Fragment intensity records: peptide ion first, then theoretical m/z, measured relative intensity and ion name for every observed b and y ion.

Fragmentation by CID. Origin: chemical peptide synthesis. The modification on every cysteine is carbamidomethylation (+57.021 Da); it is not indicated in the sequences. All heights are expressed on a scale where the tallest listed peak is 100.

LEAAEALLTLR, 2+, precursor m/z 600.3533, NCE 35
1. 175.119: 2 y1
2. 243.134: 35 b2
3. 288.203: 19 y2
4. 314.171: 20 b3
5. 385.208: 14 b4
6. 389.251: 74 y3
7. 479.290: 4 y9++
8. 502.335: 66 y4
9. 514.251: 19 b5
10. 543.811: 2 y10++
11. 585.288: 24 b6
12. 615.419: 46 y5
13. 686.456: 58 y6
14. 698.372: 44 b7
15. 811.456: 47 b8
16. 815.499: 52 y7
17. 886.536: 31 y8
18. 912.504: 15 b9
19. 957.573: 100 y9
20. 1025.588: 5 b10
21. 1086.615: 3 y10

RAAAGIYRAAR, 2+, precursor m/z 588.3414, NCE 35
1. 430.248: 1 b8++
2. 474.772: 2 y9++
3. 501.286: 5 b10++
4. 510.291: 100 y10++
5. 540.325: 2 b6
6. 1001.564: 2 b10
7. 1019.574: 3 y10

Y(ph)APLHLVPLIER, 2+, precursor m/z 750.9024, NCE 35
1. 304.162: 4 y2
2. 315.074: 4 b2
3. 412.127: 4 b3
4. 417.246: 4 y3
5. 488.801: 28 y8++
6. 525.211: 4 b4
7. 530.330: 2 y4
8. 545.343: 2 y9++
9. 593.869: 57 y10++
10. 627.382: 100 y5
11. 629.388: 6 y11++
12. 662.270: 25 b5
13. 663.846: 1 b11++
14. 726.451: 47 y6
15. 775.354: 23 b6
16. 839.535: 44 y7
17. 874.422: 60 b7
18. 976.594: 41 y8
19. 1084.559: 4 b9
20. 1089.678: 4 y9
21. 1186.731: 1 y10
22. 1197.643: 6 b10
23. 1326.686: 6 b11